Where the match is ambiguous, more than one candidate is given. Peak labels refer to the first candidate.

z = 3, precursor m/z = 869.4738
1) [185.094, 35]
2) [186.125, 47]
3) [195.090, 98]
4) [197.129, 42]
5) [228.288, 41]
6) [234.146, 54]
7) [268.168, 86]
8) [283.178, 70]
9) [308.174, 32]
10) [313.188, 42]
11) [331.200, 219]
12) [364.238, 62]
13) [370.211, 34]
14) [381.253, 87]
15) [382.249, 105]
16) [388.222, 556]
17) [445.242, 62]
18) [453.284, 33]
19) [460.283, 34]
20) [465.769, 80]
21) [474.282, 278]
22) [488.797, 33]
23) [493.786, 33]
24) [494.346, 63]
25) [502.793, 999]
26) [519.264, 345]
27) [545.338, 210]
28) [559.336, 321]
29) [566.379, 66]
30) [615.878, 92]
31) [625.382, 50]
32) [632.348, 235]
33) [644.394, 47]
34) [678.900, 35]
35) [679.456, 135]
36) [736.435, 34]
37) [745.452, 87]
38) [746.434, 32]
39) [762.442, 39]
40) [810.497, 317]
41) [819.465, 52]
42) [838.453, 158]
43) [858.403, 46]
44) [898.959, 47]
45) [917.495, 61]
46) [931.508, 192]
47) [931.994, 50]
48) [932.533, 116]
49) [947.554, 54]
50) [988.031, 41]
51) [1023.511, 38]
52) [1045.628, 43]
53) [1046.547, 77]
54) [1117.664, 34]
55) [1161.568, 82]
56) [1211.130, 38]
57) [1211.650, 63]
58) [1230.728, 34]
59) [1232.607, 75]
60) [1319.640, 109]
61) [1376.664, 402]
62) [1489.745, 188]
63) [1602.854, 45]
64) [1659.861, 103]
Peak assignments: 234.146 y2 +SK | 331.200 y3 +P | 388.222 y4 +G | 519.264 y5 +M | 632.348 y6 +L | 931.508 y8 +WL | 1046.547 y9 +D | 1161.568 y10 +D | 1232.607 y11 +A | 1319.640 y12 +S | 1376.664 y13 +G | 1489.745 y14 +L | 1659.861 y16 +GL | 898.959 y17++ +H | 283.178 b2 +K(+57.02)P | 382.249 b3 +V | 453.284 b4 +A | 679.456 b6 +LL | 810.497 b7 +M | 947.554 b8 +H | 474.282 b8++ | 502.793 b9++ +G | 1117.664 b10 +L | 559.336 b10++ | 615.878 b11++ +L | 644.394 b12++ +G | 838.453 b16++ | 988.031 b18++ +WL | 313.188 y3-H2O | 370.211 y4-H2O | 364.238 b3-H2O | 465.769 b8-NH3++ | 493.786 b9-H2O++ | 678.900 b13-H2O++ | 185.094 int(PS) | 195.090 int(HG) | 197.129 int(PV) | 268.168 int(PVA) | 308.174 int(HGL) | 381.253 int(PVAL) | 625.382 int(PVALLM)
Proposed sequence: K(+57.02)PVALLMHGLLGSADDWLLMGPSK - 0.70 or (+57.02)-KPVALLMHGLLGSADDWLLMGPSK - 0.20
Taxon: Bombyx mori

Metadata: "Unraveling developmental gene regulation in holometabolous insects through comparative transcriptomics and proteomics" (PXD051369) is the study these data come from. The origin of the sample is Bombyx mori. The sample: material: whole animal; time: egg, freshly laid (white); stage: egg. The digest was prepared with trypsin. Precursors were fragmented using HCD; instrument: Orbitrap Exploris 480.